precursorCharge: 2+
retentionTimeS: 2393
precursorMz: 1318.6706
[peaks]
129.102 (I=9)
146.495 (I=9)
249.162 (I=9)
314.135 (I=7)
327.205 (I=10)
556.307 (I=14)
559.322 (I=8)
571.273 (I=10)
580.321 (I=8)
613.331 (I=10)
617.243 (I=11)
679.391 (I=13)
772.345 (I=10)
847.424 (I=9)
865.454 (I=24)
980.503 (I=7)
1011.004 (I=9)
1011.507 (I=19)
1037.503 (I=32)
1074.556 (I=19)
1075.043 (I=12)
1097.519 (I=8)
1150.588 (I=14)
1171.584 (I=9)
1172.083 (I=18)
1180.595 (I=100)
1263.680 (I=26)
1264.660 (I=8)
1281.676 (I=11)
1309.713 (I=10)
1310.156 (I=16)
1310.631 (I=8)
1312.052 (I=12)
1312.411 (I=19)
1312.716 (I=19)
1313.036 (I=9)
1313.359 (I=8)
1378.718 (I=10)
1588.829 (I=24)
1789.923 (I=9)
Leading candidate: YLPDTSGISNPLDLIGDADVNRYK
Est. probability: 99%
Mods: none
Theoretical neutral mass: 2635.3130 Da
Precursor mass error: +5.2 ppm
Explained intensity: 62%
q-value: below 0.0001
Source protein: acetate--CoA ligase (ADP-forming) (acd, Q6M0L7)
Organism: Methanococcus maripaludis
Observed mass: 2635.327 Da
Annotation: 129.102 -> y1-H2O+, 249.162 -> a2+, 314.135 -> internal PDT, 571.273 -> internal PDTSGI, 580.321 -> y4+, 679.391 -> y5+, 847.424 -> b8+, 865.454 -> y7+, 980.503 -> y18++, 1037.503 -> y9+, 1074.556 -> y20++, 1150.588 -> y10+, 1171.584 -> y22-H2O++, 1172.083 -> y22-NH3++, 1180.595 -> y22++, 1263.680 -> y11+, 1310.156 -> parent-NH3++, 1378.718 -> y12+, 1588.829 -> y14+, 1789.923 -> y16+

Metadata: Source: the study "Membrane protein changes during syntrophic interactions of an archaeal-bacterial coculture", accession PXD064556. Species listed for the study: Nitratidesulfovibrio vulgaris str. Hildenborough and Methanococcus maripaludis S2. Conditions of this sample: treatment: monoculture; material: whole cells; medium: CCMA medium, anaerobic, 37 °C; time: stationary phase. Digested with trypsin. These are HCD spectra acquired on Orbitrap Exploris 480.